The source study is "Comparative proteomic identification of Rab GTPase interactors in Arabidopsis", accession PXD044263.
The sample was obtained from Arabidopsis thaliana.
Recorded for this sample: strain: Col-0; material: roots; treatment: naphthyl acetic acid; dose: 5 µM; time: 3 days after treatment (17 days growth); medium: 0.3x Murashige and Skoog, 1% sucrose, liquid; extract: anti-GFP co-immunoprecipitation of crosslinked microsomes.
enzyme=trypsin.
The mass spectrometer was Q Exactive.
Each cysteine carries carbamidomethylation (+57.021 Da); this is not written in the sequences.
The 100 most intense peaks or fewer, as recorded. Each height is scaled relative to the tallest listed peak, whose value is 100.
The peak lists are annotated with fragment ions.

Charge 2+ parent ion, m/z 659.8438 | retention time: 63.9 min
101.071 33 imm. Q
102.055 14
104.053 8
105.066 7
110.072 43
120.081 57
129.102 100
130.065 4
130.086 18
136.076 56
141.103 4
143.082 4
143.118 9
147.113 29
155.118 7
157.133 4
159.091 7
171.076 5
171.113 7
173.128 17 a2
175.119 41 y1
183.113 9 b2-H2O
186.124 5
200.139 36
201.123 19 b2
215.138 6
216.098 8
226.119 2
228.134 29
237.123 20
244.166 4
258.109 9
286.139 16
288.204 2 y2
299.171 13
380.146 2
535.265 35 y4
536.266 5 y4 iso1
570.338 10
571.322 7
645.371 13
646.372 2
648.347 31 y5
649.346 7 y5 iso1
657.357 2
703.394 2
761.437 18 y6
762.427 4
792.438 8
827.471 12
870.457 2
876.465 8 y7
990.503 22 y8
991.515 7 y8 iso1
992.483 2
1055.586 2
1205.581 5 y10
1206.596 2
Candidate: ISQNDLLSCLR
Assignment confidence: 99%
Modified residues: only the fixed ones; Precursor error: +1.5 ppm; Intensity explained: 30%; From protein: Lysophospholipid acyltransferase LPEAT2 (LPEAT2, Q8S8S2); Residues: 513-523; Protein's organism: Arabidopsis thaliana; Measured neutral mass: 1317.673 Da; Residues whose order the peaks leave open: S8-C9